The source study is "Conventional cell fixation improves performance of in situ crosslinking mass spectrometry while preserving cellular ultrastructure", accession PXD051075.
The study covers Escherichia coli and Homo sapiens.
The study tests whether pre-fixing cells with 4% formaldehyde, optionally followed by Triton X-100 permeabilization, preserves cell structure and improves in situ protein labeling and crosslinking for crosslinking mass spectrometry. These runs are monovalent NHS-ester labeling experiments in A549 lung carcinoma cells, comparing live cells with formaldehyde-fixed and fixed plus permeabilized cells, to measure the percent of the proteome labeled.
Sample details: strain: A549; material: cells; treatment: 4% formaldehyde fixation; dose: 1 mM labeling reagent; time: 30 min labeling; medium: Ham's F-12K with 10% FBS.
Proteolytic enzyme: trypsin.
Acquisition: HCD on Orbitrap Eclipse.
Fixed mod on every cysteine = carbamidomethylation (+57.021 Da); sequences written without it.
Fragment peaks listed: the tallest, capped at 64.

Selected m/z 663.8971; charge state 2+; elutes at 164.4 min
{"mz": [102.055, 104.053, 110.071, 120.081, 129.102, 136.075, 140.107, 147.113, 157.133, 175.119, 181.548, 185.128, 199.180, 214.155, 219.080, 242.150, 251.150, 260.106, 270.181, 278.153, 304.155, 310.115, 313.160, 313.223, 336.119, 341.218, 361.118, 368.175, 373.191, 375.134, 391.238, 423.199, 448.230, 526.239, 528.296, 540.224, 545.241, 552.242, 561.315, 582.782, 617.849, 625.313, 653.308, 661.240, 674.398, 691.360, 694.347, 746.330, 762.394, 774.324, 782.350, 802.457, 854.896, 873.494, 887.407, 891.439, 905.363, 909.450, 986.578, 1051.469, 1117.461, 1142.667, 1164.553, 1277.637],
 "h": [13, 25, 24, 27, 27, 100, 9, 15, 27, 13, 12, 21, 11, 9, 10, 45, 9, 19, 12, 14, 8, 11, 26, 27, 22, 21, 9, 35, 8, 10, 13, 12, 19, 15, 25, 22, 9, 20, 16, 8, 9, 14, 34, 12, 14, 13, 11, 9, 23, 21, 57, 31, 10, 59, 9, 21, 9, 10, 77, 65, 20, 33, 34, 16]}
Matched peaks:
- 175.12: y1 +R
- 448.23: y3 +WS
- 561.32: y4 +I
- 674.40: y5 +L
- 802.46: y6 +Q
- 873.49: y7 +A
- 986.58: y8 +L
- 1142.67: y10 +GV
- 185.13: b2 +AL
- 242.15: b3 +G
- 341.22: b4 +V
- 157.13: a2
- 214.16: a3
- 313.22: a4
- 270.18: LGV internal
Best hit: ALGVLAQLIWSR (99%)
Modifications: none | Monoisotopic mass: 1325.7820 Da | Explained intensity: 31% | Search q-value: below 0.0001 | Source protein: Citrate synthase, mitochondrial (CS, O75390) | Protein positions: 429-440 | Neutral mass: 1325.780 Da